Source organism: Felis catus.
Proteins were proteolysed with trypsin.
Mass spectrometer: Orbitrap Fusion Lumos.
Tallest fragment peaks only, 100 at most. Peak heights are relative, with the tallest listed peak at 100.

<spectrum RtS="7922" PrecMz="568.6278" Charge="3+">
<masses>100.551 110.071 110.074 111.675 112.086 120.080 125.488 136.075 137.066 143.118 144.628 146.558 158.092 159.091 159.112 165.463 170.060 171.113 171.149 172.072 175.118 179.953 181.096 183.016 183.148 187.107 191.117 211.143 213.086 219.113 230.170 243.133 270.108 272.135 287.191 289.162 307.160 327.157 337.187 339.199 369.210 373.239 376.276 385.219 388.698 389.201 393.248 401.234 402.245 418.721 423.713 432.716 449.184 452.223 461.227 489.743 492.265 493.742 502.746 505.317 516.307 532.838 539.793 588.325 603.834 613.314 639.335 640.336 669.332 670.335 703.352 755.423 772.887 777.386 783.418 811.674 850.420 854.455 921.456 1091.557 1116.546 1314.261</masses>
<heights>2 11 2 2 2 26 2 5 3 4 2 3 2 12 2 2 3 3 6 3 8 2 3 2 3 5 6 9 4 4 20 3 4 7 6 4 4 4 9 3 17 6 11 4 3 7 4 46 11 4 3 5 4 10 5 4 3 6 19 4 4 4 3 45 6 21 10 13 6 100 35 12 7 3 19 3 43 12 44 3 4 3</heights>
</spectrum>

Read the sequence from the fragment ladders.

The precursor sits at m/z 568.6278 with charge 3+, so the neutral mass is 1702.862 Da.

Take water plus a proton (19.018) as the start and read the y series from the C-terminus:
y1 175.118: +156.100 = R
y2 289.162: +114.044 = N
y3 402.245: +113.083 = L/I
y4 588.325: +186.080 = W
y5 703.352: +115.027 = D
y6 850.420: +147.068 = F
y7 921.456: +71.036 = A
y9 1091.557: +170.101 = a gap that could be A + V, or G + L/I
Final y -> MH+: 612.31 = an open gap

b ions: N-terminus first, starting mass one proton (1.007):
b1 287.191: +286.184 = G with the terminal +229.16
b2 401.234: +114.043 = N
b4 613.314: +212.080 = a gap that could be D + P
b5 670.335: +57.021 = G
b6 783.418: +113.083 = L/I
b7 854.455: +71.037 = A
b9 1116.546: +262.091 = a gap that could be D + F, or M + M

Result: (tmt)-GN[gap 212.080]GLAFDWLNR, incomplete where a mass is shown. I and L are not distinguished.

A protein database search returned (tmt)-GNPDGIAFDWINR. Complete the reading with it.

Gap 212.080 -> PD (212.080)
Total: 1702.863 Da calculated, 1702.862 Da from the precursor.

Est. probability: 0.99
Ions assigned: b5 (670.335), b2 (401.234), y4 (588.325), y7 (921.456), y6 (850.420), y5 (703.352), F immonium (120.080), b4 (613.314), cleaved tag (230.170), b6 (783.418), b7 (854.455), W immonium (159.091), a6 (755.423), y3 (402.245), y7-H2O++ (452.223), y1 (175.118), y2-NH3 (272.135), a2 (373.239), b1 (287.191), AF-CO internal (191.117), y7++ (461.227), y2 (289.162), GI-CO internal (143.118), PDG internal (270.108), AF internal (219.113), PD internal (213.086), b9 (1116.546), FDW internal (449.184), y3-NH3 (385.219), GI internal (171.113), y9 (1091.557), y1-NH3 (158.092), R-NH3 immonium (112.086)